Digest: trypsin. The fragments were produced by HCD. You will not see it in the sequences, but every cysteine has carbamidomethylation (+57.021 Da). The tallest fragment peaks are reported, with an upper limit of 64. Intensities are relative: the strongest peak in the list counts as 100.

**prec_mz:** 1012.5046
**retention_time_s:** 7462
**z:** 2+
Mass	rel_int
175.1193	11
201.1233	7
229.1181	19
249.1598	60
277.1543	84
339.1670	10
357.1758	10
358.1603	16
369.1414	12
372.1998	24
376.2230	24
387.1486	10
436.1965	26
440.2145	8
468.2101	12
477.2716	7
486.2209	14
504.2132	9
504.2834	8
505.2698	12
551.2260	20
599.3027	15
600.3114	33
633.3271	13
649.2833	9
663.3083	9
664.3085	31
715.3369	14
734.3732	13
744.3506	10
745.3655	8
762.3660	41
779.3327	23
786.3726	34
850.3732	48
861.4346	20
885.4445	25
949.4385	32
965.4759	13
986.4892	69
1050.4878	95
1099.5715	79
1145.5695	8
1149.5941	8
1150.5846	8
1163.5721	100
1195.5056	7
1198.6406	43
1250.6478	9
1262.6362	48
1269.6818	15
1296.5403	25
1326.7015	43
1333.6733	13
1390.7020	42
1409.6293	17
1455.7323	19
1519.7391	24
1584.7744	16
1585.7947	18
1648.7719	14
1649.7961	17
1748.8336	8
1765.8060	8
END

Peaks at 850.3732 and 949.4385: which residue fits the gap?
With a residue mass of 99.0684, valine (V) matches the gap of 99.0653.

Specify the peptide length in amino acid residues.
It has 18 residues.

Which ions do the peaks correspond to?
175.1193 y1, 201.1233 int(TV), 229.1181 int(VE), 249.1598 a2, 277.1543 b2, 357.1758 int(EGAV), 358.1603 int(VEE), 372.1998 y3-CH4SO, 376.2230 b3, 387.1486 int(EEGA), 436.1965 y3, 477.2716 a4, 505.2698 b4, 551.2260 y4, 600.3114 y5-CH4SO, 664.3085 y5, 715.3369 y6-CH4SO, 734.3732 a7, 744.3506 b7-H2O, 762.3660 b7, 779.3327 y6, 786.3726 y7-CH4SO, 850.3732 y7, 861.4346 b8, 885.4445 y8-CH4SO, 949.4385 y8, 986.4892 y9-CH4SO, 1050.4878 y9, 1099.5715 y10-CH4SO, 1145.5695 y10-H2O, 1163.5721 y10, 1198.6406 y11-CH4SO, 1262.6362 y11, 1269.6818 y12-CH4SO, 1326.7015 y13-CH4SO, 1333.6733 y12, 1390.7020 y13, 1519.7391 y14, 1648.7719 y15

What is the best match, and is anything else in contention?
YLVEEGAVITVADIDM(+15.99)NR [99%]
Further peaks fit a co-eluting peptide: IM(+15.99)NELITDEDWAEFQR/2 at m/z 1013.47, with 504.2132 b4, 1195.5056 y9, 1296.5403 y10, 1409.6293 y11, 1765.8060 y14